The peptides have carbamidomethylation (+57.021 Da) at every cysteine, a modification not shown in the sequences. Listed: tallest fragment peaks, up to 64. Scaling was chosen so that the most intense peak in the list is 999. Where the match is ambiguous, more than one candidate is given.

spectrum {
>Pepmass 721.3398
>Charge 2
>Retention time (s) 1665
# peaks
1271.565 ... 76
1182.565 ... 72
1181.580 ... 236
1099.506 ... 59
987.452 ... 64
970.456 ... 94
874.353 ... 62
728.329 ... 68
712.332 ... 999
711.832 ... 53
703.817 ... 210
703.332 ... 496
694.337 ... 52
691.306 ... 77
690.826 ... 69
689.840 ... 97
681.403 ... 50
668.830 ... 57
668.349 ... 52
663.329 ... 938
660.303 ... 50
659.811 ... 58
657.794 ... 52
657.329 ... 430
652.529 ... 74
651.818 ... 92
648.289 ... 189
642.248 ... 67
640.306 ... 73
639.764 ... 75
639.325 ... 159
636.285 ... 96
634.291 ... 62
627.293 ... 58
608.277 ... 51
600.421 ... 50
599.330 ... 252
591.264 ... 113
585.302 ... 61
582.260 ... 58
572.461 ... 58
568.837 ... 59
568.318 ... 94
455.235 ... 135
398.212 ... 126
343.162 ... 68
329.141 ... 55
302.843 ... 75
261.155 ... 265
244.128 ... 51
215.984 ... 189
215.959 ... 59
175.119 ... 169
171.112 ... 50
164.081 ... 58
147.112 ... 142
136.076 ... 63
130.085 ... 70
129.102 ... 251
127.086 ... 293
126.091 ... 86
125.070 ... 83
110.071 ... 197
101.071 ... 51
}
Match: (ac)-KGDECELLGHNK
Posterior probability: 90%
Lower-ranked matches: none in contention
Elemental formula: C59H96N18O22S
Monoisotopic mass: 1440.6667 Da
Precursor mass error: -1.2 ppm
Cleavages seen: 8 of 11
Protein's organism: Mus musculus
Observed mass: 1440.665 Da
Marked peaks:
- 110.071: imm H
- 129.102: y1-H2O
- 130.085: y1-NH3
- 147.112: y1
- 171.112: b1
- 244.128: y2-NH3
- 261.155: y2
- 343.162: b3
- 398.212: y3
- 455.235: y4
- 568.318: y5
- 582.260: b10-H2O++
- 591.264: b10++
- 636.285: y11++
- 648.289: b11++
- 681.403: y6
- 712.332: precursor-H2O++
- 874.353: b7
- 1099.506: y9
- 1271.565: y11

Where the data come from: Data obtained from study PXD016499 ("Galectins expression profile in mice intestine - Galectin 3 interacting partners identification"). The sample is from Mus musculus. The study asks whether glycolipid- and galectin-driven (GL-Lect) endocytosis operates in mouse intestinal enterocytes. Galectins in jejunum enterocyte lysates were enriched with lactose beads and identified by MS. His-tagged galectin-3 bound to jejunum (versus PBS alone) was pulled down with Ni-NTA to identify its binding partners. The sample: strain: C57BL/6; material: jejunum enterocytes. Digestion of the proteins employed trypsin. Tandem mass spectra were obtained by HCD.